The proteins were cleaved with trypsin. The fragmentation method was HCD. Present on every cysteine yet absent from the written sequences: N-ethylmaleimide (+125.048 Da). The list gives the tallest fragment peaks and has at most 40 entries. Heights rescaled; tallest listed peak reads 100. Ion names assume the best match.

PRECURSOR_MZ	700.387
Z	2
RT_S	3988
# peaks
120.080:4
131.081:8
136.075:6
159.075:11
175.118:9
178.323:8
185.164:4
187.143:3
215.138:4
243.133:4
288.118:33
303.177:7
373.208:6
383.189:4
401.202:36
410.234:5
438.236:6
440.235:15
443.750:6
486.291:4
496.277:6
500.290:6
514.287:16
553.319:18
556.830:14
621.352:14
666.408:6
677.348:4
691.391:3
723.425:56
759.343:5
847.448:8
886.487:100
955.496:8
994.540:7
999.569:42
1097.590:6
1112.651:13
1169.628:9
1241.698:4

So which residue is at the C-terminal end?
That is arginine (R).

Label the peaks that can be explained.
131.081 = a2 | 136.075 = imm Y | 159.075 = b2 | 175.118 = y1 | 215.138 = internal-EL-CO | 243.133 = internal-EL | 288.118 = b3 | 303.177 = y2 | 373.208 = a4 | 383.189 = b4-H2O | 401.202 = b4 | 440.235 = y3 | 443.750 = y7^2+ | 486.291 = a5 | 496.277 = b5-H2O | 500.290 = y8^2+ | 514.287 = b5 | 553.319 = y4 | 556.830 = y9^2+ | 621.352 = y10^2+ | 666.408 = y5 | 677.348 = b6 | 723.425 = y6 | 847.448 = b8 | 886.487 = y7 | 999.569 = y8 | 1097.590 = b10 | 1112.651 = y9 | 1241.698 = y10

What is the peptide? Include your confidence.
- SAELLYGLIHQR: 99%

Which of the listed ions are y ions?
y1, y2, y3, y4, y5, y6, y7, y8, y9 and y10.

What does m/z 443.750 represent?
The ion y7^2+ gives the peak at m/z 443.750; it corresponds to the last 7 residues (YGLIHQR), charge 2+.

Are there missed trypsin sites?
None present.